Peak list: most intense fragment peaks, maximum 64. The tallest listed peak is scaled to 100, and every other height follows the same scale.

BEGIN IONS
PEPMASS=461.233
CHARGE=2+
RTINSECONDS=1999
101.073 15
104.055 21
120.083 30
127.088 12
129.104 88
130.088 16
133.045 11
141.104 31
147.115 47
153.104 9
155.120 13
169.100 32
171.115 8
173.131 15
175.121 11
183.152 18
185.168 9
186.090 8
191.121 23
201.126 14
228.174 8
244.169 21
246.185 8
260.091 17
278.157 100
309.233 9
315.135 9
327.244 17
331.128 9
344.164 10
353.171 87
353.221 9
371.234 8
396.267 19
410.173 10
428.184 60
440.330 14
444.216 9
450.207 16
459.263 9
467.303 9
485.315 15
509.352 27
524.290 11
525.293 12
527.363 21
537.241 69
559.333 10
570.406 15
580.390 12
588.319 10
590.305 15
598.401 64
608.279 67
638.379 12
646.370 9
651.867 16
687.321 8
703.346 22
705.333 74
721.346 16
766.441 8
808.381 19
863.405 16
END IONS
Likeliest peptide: LSMMSQPK (confidence 90%)
Calculated mass: 920.4460 Da
Explained intensity: 21%
Bonds covered: 6 of 7
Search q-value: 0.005
Residues whose order the peaks leave open: S5-Q6
Fragment assignments:
y1-H2O	129.10
y1	147.12
immonium M	104.06
y2	244.17
y7	808.38
y6	721.35
y1-NH3	130.09
y5	590.31
a2	173.13
immonium Q	101.07
b2	201.13
y4	459.26

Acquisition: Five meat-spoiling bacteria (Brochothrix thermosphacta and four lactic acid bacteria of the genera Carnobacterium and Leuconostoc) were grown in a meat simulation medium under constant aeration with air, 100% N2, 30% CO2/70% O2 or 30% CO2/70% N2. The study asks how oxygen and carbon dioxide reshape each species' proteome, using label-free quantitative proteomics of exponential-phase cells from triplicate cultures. Recorded for this sample: material: bacterial cells; medium: meat simulation medium; time: exponential growth phase. The digest was prepared with trypsin. Fragmentation was carried out by HCD, with Q Exactive HF-X as the instrument.